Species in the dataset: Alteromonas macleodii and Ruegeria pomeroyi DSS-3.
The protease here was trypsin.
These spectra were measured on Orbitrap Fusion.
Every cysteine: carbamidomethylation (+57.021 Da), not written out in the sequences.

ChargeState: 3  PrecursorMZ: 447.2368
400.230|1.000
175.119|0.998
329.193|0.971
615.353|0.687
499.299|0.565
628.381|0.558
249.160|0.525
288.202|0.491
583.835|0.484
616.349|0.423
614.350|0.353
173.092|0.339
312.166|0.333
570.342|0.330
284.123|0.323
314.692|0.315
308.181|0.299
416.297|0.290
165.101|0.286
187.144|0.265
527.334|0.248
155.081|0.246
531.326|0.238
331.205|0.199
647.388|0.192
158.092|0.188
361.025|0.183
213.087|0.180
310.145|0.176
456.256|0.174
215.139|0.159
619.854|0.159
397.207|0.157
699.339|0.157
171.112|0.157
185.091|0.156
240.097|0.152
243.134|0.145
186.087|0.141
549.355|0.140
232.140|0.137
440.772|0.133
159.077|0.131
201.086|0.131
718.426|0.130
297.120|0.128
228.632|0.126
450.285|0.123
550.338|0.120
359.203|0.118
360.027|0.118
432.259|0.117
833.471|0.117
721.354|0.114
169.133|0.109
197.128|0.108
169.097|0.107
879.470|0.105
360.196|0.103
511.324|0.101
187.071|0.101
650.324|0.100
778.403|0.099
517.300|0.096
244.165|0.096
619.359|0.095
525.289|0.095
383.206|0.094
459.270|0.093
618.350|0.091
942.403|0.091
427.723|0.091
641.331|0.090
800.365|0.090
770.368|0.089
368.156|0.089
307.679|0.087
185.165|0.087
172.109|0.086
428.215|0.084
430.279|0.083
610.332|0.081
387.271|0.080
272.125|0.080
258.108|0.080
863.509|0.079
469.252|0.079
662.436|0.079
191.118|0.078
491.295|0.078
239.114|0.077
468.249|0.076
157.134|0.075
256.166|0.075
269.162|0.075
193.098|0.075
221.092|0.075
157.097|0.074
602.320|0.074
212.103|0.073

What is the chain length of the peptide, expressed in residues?
Peptide length = 14 residues.

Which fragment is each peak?
y4	400.23
y1	175.12
y3	329.19
y5	499.30
y3-NH3	312.17
y6	570.34
y3++	165.10
y1-NH3	158.09
internal-GAE-H2O	240.10
y2	232.14
y4-NH3	383.21
b7	641.33
b8	770.37
internal-LEQG	428.22
internal-AEA	272.13
internal-GAE	258.11
y10-H2O++	469.25
b3	256.17

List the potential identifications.
AALEQGAEAVAPGR
P(correct): 99%
Could also be: n/a

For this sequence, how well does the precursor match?
By calculation the m/z is 447.2370, which means an error of -0.5 ppm.

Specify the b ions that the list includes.
b3, b7 and b8.

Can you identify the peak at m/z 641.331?
mz=641.331; ion=b7; description=the first 7 residues (AALEQGA), charge 1+